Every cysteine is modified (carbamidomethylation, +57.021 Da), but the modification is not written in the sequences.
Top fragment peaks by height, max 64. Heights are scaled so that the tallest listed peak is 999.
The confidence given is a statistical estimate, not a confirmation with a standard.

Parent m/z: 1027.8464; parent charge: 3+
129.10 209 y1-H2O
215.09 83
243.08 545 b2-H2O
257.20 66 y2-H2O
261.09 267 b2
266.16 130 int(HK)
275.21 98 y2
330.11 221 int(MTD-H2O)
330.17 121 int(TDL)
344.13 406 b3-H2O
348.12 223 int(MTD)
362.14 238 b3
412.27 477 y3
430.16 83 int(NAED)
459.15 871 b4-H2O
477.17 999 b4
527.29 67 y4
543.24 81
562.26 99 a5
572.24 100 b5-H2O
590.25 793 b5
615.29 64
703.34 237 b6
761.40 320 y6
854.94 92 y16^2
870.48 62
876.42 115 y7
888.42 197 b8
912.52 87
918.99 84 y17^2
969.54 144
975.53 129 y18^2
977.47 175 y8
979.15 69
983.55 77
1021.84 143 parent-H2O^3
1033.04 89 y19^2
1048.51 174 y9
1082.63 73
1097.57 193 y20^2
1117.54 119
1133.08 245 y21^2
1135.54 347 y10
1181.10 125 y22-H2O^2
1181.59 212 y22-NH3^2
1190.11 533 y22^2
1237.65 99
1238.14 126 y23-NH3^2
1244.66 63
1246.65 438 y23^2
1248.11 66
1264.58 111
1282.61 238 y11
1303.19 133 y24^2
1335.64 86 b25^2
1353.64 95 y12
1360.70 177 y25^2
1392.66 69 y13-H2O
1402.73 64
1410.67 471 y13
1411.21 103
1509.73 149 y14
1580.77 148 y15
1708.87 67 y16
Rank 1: (+42.01)-SMTDLLNAEDIKKAVGAFSATDSFDHKK (confidence 99%)
Molecular formula: C134H213N35O46S; Calculated mass: 3080.5125 Da; Mass error: +1.6 ppm; Intensity explained: 89%; Source protein: Parvalbumin alpha (PVALB, P20472); Protein positions: 2-29; Measured neutral mass: 3080.517 Da; Residues whose order the peaks leave open: S1-M2, S23-F24

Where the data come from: The sample is from Homo sapiens. Proteolysis: trypsin. Dissociation method: HCD.